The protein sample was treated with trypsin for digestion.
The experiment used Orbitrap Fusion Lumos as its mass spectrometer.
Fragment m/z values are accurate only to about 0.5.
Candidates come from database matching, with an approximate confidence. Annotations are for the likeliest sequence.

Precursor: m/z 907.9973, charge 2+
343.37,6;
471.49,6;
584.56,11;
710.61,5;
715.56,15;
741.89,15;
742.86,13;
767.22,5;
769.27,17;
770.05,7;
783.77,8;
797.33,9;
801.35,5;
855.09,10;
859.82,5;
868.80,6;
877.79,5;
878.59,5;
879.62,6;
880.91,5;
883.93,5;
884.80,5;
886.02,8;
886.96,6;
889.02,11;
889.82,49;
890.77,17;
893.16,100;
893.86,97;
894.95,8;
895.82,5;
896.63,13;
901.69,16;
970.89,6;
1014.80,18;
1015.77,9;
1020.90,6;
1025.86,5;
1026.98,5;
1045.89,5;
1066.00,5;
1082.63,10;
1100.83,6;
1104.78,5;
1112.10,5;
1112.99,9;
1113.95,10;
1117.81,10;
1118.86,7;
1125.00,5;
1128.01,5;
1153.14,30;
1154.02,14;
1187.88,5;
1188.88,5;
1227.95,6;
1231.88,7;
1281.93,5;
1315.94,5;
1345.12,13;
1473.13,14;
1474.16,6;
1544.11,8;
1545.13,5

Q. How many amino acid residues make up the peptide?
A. Its length is 16 residues.

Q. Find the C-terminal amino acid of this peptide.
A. R, that is, arginine.

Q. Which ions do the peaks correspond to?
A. 343.37 [y3 +APR]; 471.49 [y4 +Q]; 584.56 [y5 +I]; 715.56 [y6 +M]; 901.69 [y7 +W]; 1014.80 [y8 +L]; 1315.94 [y11 +STI]; 1100.83 [b10]; 1231.88 [b11 +M]; 1345.12 [b12 +I]; 1473.13 [b13 +Q]; 1544.11 [b14 +A]; 783.77 [b8-18]; 896.63 [b9-18]; 1015.77 [y8 M+1]; 1474.16 [b13 M+1]; 1545.13 [b14 M+1]

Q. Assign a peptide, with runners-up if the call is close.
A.
  VESALSTILWMIQAPR, 99%

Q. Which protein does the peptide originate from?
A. BAHD family acyltransferase, clade I (BAHDa1-2, D8R5V7), residues 349 to 364.

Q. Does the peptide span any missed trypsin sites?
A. Zero missed sites.

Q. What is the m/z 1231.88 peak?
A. Assignment for m/z 1231.88: b11, i.e. the first 11 residues (VESALSTILWM), charge 1+.